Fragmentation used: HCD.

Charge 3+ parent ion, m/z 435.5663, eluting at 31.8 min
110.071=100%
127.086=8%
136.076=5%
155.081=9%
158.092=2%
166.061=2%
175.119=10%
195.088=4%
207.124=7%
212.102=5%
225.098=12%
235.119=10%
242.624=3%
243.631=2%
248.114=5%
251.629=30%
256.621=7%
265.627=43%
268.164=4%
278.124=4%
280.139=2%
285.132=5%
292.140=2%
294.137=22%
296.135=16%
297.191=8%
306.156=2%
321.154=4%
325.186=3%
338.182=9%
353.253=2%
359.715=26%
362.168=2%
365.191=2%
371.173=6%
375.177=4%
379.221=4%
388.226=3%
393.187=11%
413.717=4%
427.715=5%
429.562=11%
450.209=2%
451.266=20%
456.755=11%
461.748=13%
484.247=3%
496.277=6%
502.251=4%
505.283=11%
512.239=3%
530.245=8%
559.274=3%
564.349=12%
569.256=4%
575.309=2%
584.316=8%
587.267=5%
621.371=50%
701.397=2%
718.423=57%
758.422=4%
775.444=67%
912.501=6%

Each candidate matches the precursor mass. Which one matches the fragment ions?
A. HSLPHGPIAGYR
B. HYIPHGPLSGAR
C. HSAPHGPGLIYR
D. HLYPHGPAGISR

Candidate C: HSAPHGPGLIYR.

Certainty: very high
Labelled peaks:
110.071 → imm(H)
775.444 → y7
718.423 → y6
621.371 → y5
265.627 → b5++
359.715 → y6++
294.137 → b6++
451.266 → y3
296.135 → b3
225.098 → b2
564.349 → y4
456.755 → y8++
393.187 → b4
429.562 → p-H2O+++
505.283 → y9++
175.119 → y1
235.119 → PH internal
155.081 → GP internal
338.182 → y2
127.086 → GP-CO internal
584.316 → y11++
530.245 → b5
207.124 → PH-CO internal
256.621 → b5-H2O++
371.173 → b8++
912.501 → y8
587.267 → b6
285.132 → b6-H2O++
427.715 → b9++
212.102 → GPG internal
136.076 → imm(Y)
268.164 → PGL internal
502.251 → a5
278.124 → b3-H2O
758.422 → y7-NH3
195.088 → HG internal
375.177 → b4-H2O
569.256 → b6-H2O
321.154 → y2-NH3
512.239 → b5-H2O
388.226 → y7++
559.274 → a6
325.186 → GPGL internal
158.092 → y1-NH3
292.140 → PHG internal
365.191 → a4
306.156 → APH internal
362.168 → b8-H2O++
701.397 → y6-NH3
575.309 → y11-H2O++